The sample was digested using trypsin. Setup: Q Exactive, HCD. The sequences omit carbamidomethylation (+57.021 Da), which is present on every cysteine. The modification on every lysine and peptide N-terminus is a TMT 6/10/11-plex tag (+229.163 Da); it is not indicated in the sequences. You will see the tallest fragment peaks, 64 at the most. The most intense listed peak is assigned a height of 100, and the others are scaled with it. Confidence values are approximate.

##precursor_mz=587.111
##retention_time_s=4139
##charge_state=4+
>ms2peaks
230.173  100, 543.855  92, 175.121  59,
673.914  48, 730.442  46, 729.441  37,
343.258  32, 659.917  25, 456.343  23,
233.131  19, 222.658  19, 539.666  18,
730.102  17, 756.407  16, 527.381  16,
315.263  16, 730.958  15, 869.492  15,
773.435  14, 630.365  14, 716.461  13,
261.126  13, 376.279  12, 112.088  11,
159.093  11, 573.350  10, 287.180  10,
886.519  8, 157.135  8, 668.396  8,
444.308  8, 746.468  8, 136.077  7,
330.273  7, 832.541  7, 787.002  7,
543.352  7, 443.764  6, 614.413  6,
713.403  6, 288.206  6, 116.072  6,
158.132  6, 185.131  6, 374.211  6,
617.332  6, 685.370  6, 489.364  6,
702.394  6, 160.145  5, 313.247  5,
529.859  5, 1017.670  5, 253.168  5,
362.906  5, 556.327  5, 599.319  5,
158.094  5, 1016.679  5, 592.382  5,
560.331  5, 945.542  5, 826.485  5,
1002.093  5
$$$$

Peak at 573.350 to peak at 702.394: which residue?
With a residue mass of 129.043, glutamate (E) matches the gap of 129.044.

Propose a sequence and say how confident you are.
{"ILASDKPYILAEELRR": 0.99}

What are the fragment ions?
{"175.121": "y1+ +R", "444.308": "y3+ +LR", "222.658": "y3++", "573.350": "y4+ +E", "287.180": "y4++", "702.394": "y5+ +E", "773.435": "y6+ +A", "886.519": "y7+ +L", "443.764": "y7++", "630.365": "y10++ +PYI", "539.666": "y11+++ +K", "945.542": "y14++ +ASD", "1002.093": "y15++ +L", "668.396": "y15+++", "343.258": "b1+ +I", "456.343": "b2+ +L", "527.381": "b3+ +A", "614.413": "b4+ +S", "729.441": "b5+ +D", "543.855": "b6++ +K", "592.382": "b7++ +P", "673.914": "b8++ +Y", "787.002": "b10++ +IL", "158.094": "y1-NH3+", "556.327": "y4-NH3+", "685.370": "y5-NH3+", "756.407": "y6-NH3+", "869.492": "y7-NH3+", "315.263": "a1+", "157.135": "internal LA-CO", "185.131": "internal LA", "233.131": "internal PY-CO", "261.126": "internal PY", "374.211": "internal PYI", "560.331": "internal SDK", "112.088": "immonium R-NH3", "136.077": "immonium Y", "230.173": "intact tag"}

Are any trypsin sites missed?
Yes, 1: after R15.

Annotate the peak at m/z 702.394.
m/z 702.394 is identified as y5+, representing the last 5 residues (EELRR), charge 1+.

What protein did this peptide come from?
Alpha-actinin-2 (Actn2, Q9JI91, Mus musculus), residues 837 to 852.

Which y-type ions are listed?
y1, y3, y4, y5, y6, y7, y10, y11, y14 and y15.